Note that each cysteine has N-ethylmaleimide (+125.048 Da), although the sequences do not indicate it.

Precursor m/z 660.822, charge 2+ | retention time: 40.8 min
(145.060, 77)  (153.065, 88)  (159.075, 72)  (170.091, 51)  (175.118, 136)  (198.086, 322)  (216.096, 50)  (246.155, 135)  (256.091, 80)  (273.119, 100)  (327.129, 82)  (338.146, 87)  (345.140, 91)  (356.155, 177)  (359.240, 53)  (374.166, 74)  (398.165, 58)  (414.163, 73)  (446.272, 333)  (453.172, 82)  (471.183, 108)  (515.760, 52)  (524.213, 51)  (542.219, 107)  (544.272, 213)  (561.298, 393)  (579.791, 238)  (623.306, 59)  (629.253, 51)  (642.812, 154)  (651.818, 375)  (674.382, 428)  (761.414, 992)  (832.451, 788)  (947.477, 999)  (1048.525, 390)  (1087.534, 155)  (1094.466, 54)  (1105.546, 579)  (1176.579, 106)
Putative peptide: GSAGTDASLDSIAR (confidence 99%)
Elemental formula: C52H89N17O23 | Intensity explained: 90% | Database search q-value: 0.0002 | Organism: Rhodotorula toruloides | Order taken from the database: G1-S2
Assigned peaks:
(145.060, 77)(b2)  (153.065, 88)(?)  (159.075, 72)(internal SA)  (170.091, 51)(?)  (175.118, 136)(y1)  (198.086, 322)(b3-H2O)  (216.096, 50)(b3)  (246.155, 135)(y2)  (256.091, 80)(?)  (273.119, 100)(b4)  (327.129, 82)(?)  (338.146, 87)(?)  (345.140, 91)(internal AGTD)  (356.155, 177)(b5-H2O)  (359.240, 53)(y3)  (374.166, 74)(b5)  (398.165, 58)(?)  (414.163, 73)(?)  (446.272, 333)(y4)  (453.172, 82)(?)  (471.183, 108)(b6-H2O)  (515.760, 52)(y10-H2O 2+)  (524.213, 51)(?)  (542.219, 107)(b7-H2O)  (544.272, 213)(y5-NH3)  (561.298, 393)(y5)  (579.791, 238)(y12-H2O 2+)  (623.306, 59)(y13-H2O 2+)  (629.253, 51)(b8-H2O)  (642.812, 154)(?)  (651.818, 375)(precursor-H2O 2+)  (674.382, 428)(y6)  (761.414, 992)(y7)  (832.451, 788)(y8)  (947.477, 999)(y9)  (1048.525, 390)(y10)  (1087.534, 155)(y11-H2O)  (1094.466, 54)(?)  (1105.546, 579)(y11)  (1176.579, 106)(y12)

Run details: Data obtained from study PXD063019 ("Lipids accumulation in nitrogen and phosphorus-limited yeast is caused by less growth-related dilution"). Species in the dataset: Yarrowia lipolytica and Rhodotorula toruloides. Digested with trypsin. Method used for fragmentation: HCD.